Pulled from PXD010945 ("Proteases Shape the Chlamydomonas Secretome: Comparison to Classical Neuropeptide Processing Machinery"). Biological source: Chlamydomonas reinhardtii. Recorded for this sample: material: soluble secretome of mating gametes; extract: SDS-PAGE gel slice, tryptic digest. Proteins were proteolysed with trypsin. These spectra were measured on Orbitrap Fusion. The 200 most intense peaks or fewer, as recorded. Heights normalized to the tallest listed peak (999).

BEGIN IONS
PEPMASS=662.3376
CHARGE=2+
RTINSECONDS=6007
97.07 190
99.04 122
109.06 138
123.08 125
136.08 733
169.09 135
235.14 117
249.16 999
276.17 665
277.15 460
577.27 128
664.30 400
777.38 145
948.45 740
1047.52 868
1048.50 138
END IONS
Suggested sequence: LYVGNLSWDTR 0.99
Modified residues: none; Calculated monoisotopic mass: 1322.6619 Da; Explained intensity: 86%; Taxon: Chlamydomonas reinhardtii
Matched peaks: 276.17 (y2), 577.27 (y4), 664.30 (y5), 777.38 (y6), 948.45 (y8), 1047.52 (y9), 277.15 (b2), 1048.50 (b9), 249.16 (a2), 136.08 (imm. Y)